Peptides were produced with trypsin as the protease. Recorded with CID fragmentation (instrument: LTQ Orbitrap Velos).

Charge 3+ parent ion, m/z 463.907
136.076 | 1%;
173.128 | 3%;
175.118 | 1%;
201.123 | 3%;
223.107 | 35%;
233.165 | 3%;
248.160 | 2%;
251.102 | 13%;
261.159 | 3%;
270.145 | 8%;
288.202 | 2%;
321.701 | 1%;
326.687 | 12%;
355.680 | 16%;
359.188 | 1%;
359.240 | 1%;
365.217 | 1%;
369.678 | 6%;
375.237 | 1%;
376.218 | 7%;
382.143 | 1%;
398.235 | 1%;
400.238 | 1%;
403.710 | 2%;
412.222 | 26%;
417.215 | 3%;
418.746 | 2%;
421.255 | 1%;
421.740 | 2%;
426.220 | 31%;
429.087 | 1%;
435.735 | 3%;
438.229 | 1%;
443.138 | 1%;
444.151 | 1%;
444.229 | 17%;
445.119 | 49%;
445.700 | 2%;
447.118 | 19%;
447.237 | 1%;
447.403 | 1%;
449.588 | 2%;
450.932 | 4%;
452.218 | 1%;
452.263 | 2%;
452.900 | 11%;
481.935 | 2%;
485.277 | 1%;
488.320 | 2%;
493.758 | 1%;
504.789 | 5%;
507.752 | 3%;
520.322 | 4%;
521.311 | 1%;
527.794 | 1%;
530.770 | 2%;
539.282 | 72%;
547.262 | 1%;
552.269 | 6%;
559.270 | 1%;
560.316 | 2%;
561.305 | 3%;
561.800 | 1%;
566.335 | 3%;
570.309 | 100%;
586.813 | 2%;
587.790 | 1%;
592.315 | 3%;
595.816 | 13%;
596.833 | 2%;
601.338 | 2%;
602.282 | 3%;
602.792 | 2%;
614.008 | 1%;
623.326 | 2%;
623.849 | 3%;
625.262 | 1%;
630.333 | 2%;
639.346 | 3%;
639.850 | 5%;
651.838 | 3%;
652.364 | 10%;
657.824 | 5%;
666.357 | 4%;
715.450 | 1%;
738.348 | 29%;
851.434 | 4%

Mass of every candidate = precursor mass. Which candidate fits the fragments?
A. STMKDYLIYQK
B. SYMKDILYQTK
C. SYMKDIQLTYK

The answer is B, SYMKDILYQTK. Matched b and y ions stand at 2 for A, 17 for B and 10 for C.

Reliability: almost certain, 99%
Ions assigned:
y2: 248.160
y3: 376.218
y4: 539.282
y4(2+): 270.145
y5: 652.364
y5(2+): 326.687
y8(2+): 504.789
y9(2+): 570.309
y10(2+): 651.838
b2: 251.102
b3: 382.143
b5: 625.262
b6: 738.348
b6(2+): 369.678
b7: 851.434
b7(2+): 426.220
b8(2+): 507.752
y3-17: 359.188
y9-18(2+): 561.305
y9-17(2+): 561.800
b7-18(2+): 417.215
a2: 223.107
imm(Y): 136.076